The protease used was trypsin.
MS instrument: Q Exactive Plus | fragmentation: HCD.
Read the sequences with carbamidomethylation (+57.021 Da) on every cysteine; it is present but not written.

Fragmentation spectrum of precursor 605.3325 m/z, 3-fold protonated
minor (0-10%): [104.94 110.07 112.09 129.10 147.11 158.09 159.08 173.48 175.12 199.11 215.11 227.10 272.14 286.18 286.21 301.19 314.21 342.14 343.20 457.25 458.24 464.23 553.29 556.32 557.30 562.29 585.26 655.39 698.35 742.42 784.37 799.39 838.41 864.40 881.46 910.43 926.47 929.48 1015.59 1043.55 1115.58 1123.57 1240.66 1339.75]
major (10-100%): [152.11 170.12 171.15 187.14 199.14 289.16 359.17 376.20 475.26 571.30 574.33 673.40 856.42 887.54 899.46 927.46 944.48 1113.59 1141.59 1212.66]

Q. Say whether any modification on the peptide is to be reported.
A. Yes - hydroxyisobutyrylation on K10.

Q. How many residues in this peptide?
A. Residues: 17.

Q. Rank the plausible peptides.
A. SDRPELTGAK[hydroxyisobutyryl]VVVSGGR
How sure: 0.90

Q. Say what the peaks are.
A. y1 at 175.12 | y3 at 289.16 | y4 at 376.20 | y5 at 475.26 | y6 at 574.33 | y7 at 673.40 | y8 at 887.54 | y10 at 1015.59 | b3 at 359.17 | b5 at 585.26 | b6 at 698.35 | b7 at 799.39 | b8 at 856.42 | b9 at 927.46 | b9++ at 464.23 | b10 at 1141.59 | b10++ at 571.30 | b11 at 1240.66 | b12 at 1339.75 | y1-NH3 at 158.09 | y2-NH3 at 215.11 | y3-NH3 at 272.14 | y5-H2O at 457.25 | y5-NH3 at 458.24 | y6-H2O at 556.32 | y6-NH3 at 557.30 | y7-H2O at 655.39 | b3-NH3 at 342.14 | b8-H2O at 838.41 | b9-NH3 at 910.43 | b10-H2O at 1123.57 | b10-H2O++ at 562.29 | a9 at 899.46 | a10 at 1113.59 | a11 at 1212.66 | internal TG at 159.08 | internal VV-CO at 171.15 | internal PE-CO at 199.11 | internal VV at 199.14 | internal PE at 227.10 | internal AK[hydroxyisobutyryl] at 286.18 | internal K[hydroxyisobutyryl]V-CO at 286.21 | internal K[hydroxyisobutyryl]V at 314.21 | internal GAK[hydroxyisobutyryl] at 343.20 | imm R-NH3 at 112.09

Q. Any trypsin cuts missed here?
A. No site was missed.

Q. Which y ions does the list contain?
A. y1, y3, y4, y5, y6, y7, y8 and y10.